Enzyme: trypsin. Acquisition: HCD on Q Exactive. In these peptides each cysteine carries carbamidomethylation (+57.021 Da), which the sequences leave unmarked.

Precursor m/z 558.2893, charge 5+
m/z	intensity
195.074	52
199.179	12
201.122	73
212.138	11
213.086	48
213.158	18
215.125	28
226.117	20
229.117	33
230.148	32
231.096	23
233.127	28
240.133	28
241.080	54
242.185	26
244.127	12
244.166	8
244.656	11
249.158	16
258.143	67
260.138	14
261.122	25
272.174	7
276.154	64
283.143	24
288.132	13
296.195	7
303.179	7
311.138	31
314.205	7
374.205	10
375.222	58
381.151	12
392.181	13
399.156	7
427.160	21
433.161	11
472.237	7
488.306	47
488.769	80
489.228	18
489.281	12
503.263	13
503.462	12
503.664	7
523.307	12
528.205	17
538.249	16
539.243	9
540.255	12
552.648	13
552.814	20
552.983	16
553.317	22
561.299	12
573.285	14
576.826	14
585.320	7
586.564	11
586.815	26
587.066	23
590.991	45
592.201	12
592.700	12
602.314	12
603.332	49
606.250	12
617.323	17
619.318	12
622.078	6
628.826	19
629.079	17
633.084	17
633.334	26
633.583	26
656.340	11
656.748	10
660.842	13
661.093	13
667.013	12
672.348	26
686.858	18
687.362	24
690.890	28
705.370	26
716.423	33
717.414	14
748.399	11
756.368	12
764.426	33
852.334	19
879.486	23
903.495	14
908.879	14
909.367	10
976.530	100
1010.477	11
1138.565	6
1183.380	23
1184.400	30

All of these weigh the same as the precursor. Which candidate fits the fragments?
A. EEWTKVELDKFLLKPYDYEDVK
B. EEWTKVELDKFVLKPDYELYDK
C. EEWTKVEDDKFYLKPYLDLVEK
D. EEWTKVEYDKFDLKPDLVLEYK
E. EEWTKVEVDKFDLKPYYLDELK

Option C. b and y ions matched to peaks: 2 for A, 2 for B, 16 for C, 6 for D and 3 for E.

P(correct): 99%
Labelled peaks: y8+ (976.530) | y8++ (488.769) | y2-H2O+ (258.143) | y2+ (276.154) | y3+ (375.222) | b2-H2O+ (241.080) | y5+ (603.332) | y4+ (488.306) | y14+++ (590.991) | y6+ (716.423) | y12++ (764.426) | y11++ (690.890) | y16+++ (672.348) | y17+++ (705.370) | y7+ (879.486) | a2+ (231.096) | y13+++ M+2 (553.317) | b3-H2O+ (427.160) | y9++ (552.814) | b4-H2O+ (528.205) | y13+++ M+1 (552.983) | y13+++ (552.648) | int YLD (392.181) | int PYLDL (602.314) | y4++ (244.656) | int PYL (374.205) | int KVED (472.237) | y5-H2O+ (585.320)